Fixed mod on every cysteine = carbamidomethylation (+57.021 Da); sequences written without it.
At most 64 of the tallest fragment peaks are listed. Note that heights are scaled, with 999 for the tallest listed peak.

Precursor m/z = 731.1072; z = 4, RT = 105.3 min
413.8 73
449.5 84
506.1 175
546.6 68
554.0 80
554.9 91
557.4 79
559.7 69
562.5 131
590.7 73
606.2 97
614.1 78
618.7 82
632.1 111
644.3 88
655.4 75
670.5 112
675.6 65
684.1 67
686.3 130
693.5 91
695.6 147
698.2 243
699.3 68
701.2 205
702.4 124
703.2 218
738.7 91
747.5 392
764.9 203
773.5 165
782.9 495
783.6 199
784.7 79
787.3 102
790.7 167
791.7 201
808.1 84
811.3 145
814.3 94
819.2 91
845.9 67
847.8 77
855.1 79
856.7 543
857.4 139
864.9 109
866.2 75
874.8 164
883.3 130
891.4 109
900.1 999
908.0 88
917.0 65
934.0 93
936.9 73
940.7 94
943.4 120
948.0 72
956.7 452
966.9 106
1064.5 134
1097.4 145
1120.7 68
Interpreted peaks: {"413.8": "b7(2+)", "506.1": "b9(2+)", "554.0": "y4", "562.5": "b10(2+)", "606.2": "b11(2+)", "670.5": "b12-H2O(2+)", "686.3": "b18(3+)", "747.5": "y12(2+)", "764.9": "b14(2+)", "782.9": "y13(2+)", "856.7": "y14(2+)", "900.1": "y15(2+)", "956.7": "y16(2+)", "1064.5": "b19(2+)", "1097.4": "y19(2+)", "1120.7": "b20(2+)"}
What it could be:
#1 HPFLYAPAILSFAVDFEHALQSCCK (0.98)
Modified residues: only the fixed ones
Chemical formula: C135H197N33O36S2
Calculated mass: 2920.4040 Da
Explained intensity: 45%
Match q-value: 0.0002
Species: Gallus gallus
Neutral mass: 2920.400 Da

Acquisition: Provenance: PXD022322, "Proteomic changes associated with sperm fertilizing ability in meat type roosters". The origin of the sample is Gallus gallus. Experimental condition: material: spermatozoa. enzyme=trypsin. The instrument used was LTQ Orbitrap Velos. Expect fragment mass errors of up to 0.5 m/z.